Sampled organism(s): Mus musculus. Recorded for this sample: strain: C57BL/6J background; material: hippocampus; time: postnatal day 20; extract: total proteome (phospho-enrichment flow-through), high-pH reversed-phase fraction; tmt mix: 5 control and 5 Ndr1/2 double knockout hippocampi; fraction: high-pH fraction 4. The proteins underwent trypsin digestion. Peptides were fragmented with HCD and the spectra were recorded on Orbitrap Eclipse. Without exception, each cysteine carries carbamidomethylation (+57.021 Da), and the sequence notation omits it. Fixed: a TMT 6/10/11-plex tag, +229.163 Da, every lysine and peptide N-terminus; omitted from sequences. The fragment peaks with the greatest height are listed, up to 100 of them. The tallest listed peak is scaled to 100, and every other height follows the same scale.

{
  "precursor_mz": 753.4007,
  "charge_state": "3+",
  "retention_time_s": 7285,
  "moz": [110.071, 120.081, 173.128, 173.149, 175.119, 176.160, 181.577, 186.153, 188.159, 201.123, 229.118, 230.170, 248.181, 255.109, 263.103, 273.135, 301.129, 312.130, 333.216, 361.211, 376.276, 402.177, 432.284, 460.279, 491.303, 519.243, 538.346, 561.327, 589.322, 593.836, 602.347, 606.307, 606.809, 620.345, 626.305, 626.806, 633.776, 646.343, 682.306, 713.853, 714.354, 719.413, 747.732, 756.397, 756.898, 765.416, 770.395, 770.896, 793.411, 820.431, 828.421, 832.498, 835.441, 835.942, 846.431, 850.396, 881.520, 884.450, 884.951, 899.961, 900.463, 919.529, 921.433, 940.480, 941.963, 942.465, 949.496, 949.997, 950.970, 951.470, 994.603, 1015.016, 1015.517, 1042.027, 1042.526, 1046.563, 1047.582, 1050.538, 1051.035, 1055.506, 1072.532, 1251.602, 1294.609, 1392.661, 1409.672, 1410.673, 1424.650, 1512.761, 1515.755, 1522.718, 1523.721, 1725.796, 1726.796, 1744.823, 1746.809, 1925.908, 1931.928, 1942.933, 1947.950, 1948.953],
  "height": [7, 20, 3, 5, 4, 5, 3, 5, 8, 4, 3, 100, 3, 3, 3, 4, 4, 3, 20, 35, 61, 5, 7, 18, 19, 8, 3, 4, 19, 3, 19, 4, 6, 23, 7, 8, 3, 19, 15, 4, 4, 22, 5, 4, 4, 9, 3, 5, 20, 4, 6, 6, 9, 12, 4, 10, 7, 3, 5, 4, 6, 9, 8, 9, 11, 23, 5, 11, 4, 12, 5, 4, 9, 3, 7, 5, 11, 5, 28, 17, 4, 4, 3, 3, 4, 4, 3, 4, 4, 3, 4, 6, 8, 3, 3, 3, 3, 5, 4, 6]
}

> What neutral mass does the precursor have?
Multiplying (m/z − 1.00728) by 3 gives a neutral mass of 2257.180 Da.

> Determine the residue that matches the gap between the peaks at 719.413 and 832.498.
The gap equals 113.085 and corresponds to leucine or isoleucine (L/I), which has a residue mass of 113.084.

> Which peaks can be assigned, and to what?
imm(F)	120.081
internal SI-CO	173.128
internal SI	201.123
internal VE	229.118
intact tag	230.170
internal FD	263.103
a1	333.216
b1	361.211
y1	376.276
a2	432.284
b2	460.279
y2	491.303
a3	561.327
b3	589.322
y9-NH3^2	593.836
y9^2	602.347
b8^2	606.307
b8^2 13C	606.809
y3	620.345
b9-NH3^2	626.305
b9-NH3^2 13C	626.806
b4	646.343
b11^2	713.853
b11^2 13C	714.354
y4	719.413
prec-NH3^3	747.732
a5	765.416
b12^2	770.395
b12^2 13C	770.896
b5	793.411
y5	832.498
y13^2	835.441
y13^2 13C	835.942
b14^2	884.450
b14^2 13C	884.951
y14^2	899.961
y14^2 13C	900.463
y6	919.529
b6	940.480
b15^2	941.963
b15^2 13C	942.465
y15^2	949.496
y15^2 13C	949.997
y8	1047.582
b7	1055.506
b9-NH3	1251.602
b11-NH3	1409.672
b11-NH3 13C	1410.673

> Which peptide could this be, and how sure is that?
1. MVEGFFDRGASIVEDK (prob. 0.99)

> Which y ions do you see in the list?
y1, y2, y3, y4, y5, y6, y8, y9, y13, y14 and y15.

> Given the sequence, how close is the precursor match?
Theory gives m/z 753.4012; the error is then -0.7 ppm.

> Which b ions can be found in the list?
b1, b2, b3, b4, b5, b6, b7, b8, b11, b12, b14 and b15.

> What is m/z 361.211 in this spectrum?
Peak m/z 361.211 -> b1: the first residue (M), charge 1+.